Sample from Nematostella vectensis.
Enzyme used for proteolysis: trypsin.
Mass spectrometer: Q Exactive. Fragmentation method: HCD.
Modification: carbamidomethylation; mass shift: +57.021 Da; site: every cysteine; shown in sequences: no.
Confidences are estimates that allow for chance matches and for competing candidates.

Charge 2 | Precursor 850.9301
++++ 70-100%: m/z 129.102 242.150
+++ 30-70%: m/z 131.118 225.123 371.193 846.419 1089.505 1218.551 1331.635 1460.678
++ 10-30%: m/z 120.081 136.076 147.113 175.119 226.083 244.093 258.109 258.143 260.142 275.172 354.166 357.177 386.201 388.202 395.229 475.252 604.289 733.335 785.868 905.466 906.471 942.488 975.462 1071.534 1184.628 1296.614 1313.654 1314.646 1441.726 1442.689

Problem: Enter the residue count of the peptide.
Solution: 14 residues in total.

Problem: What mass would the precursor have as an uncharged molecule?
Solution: M = (m/z − 1.00728) × 2 = 1699.846 Da.

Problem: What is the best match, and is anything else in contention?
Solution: MKQELEAEYLATFK
Confidence in the match: confident

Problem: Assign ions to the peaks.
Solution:
129.102 → y1-H2O
371.193 → int(QEL)
260.142 → b2
147.113 → y1
1071.534 → y9
136.076 → imm. Y
1313.654 → y11
388.202 → b3
942.488 → y8
120.081 → imm. F
386.201 → int(KQE)
1184.628 → y10
1441.726 → y12
395.229 → y3

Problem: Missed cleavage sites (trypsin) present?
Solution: 1 (after K2).

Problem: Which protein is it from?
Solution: Sorting nexin (NEMVEDRAFT_v1g161158, A7RP73), residues 113 to 126.

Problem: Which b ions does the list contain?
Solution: b2 and b3.